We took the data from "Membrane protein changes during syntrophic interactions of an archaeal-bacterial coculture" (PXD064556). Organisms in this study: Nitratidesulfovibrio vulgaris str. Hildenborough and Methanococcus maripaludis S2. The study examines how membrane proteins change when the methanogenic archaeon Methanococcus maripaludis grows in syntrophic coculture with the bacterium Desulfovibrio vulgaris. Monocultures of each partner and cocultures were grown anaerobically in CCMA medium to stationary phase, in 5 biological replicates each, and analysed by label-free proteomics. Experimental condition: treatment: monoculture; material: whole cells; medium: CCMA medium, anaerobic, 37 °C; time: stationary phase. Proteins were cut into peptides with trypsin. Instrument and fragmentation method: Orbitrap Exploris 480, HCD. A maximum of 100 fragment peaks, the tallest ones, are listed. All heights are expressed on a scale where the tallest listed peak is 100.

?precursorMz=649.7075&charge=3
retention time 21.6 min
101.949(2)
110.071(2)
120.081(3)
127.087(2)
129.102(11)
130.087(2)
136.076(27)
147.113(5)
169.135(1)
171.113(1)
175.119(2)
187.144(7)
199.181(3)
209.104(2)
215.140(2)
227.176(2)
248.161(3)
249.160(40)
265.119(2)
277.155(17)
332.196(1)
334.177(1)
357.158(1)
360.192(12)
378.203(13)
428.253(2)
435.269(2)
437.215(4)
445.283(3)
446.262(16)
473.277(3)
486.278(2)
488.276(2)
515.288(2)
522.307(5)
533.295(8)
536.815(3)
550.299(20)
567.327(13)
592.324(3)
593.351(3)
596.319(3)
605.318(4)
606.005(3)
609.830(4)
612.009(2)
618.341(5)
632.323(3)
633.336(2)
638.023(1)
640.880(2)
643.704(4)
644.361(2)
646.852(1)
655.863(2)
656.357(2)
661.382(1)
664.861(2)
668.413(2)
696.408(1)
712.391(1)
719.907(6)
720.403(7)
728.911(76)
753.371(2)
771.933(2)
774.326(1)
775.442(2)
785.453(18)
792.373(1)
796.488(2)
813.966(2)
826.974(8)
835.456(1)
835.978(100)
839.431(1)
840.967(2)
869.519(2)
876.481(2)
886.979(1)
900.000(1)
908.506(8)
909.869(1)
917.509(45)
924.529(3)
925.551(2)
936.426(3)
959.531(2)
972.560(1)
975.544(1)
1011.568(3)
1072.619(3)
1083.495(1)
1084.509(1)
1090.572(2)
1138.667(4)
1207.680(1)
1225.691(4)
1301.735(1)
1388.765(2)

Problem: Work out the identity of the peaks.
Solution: y1 (147.11) | y2 (248.16) | y4 (446.26) | y5 (533.30) | y8 (876.48) | y9 (975.54) | y9++ (488.28) | y10 (1090.57) | y13++ (728.91) | y14++ (785.45) | y15++ (835.98) | y16++ (917.51) | y16+++ (612.01) | b2 (277.16) | b3 (378.20) | b8 (972.56) | y1-H2O (129.10) | y1-NH3 (130.09) | y4-H2O (428.25) | y5-H2O (515.29) | y6-NH3 (644.36) | y13-H2O++ (719.91) | y13-NH3++ (720.40) | y15-H2O++ (826.97) | y16-H2O++ (908.51) | b3-H2O (360.19) | b4-H2O (473.28) | a2 (249.16) | prec-H2O+++ (643.70) | int. TI-CO (187.14) | int. TI (215.14) | int. YT (265.12) | Y immonium (136.08)

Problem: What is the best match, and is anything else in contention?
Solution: IYTIPLRDVTNKSPTTK - near certain